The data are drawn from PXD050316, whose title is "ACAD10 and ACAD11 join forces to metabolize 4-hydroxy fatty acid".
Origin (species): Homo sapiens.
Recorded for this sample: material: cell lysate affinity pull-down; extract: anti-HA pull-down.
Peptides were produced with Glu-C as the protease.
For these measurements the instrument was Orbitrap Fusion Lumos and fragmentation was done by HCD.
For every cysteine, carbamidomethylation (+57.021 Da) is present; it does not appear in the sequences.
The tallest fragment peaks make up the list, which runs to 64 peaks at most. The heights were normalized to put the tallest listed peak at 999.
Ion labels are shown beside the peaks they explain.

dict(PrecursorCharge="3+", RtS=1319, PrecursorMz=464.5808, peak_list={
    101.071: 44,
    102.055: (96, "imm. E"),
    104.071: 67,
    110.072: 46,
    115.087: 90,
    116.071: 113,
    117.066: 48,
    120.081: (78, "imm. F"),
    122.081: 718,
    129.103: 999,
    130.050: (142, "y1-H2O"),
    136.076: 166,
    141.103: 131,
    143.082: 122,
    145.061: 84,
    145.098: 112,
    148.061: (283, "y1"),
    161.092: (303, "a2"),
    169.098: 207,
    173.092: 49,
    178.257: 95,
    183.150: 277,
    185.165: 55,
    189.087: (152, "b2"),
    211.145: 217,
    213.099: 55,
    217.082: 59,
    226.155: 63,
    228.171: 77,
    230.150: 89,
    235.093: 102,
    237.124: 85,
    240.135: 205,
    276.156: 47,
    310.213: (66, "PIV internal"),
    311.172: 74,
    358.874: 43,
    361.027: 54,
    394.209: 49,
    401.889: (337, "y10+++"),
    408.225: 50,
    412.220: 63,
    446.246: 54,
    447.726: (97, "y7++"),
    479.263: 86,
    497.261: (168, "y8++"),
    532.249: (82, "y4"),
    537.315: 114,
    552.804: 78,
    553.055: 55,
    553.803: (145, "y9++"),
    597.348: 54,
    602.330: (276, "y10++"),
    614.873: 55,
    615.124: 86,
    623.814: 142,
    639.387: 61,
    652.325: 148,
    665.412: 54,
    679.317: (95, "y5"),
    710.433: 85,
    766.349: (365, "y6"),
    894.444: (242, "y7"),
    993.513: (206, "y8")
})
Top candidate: TSPIVKSFNRNE
Confidence: very strong
Mods: none | Molecular formula: C60H98N18O20 | Intensity explained: 35% | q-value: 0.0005 | Observed mass: 1390.721 Da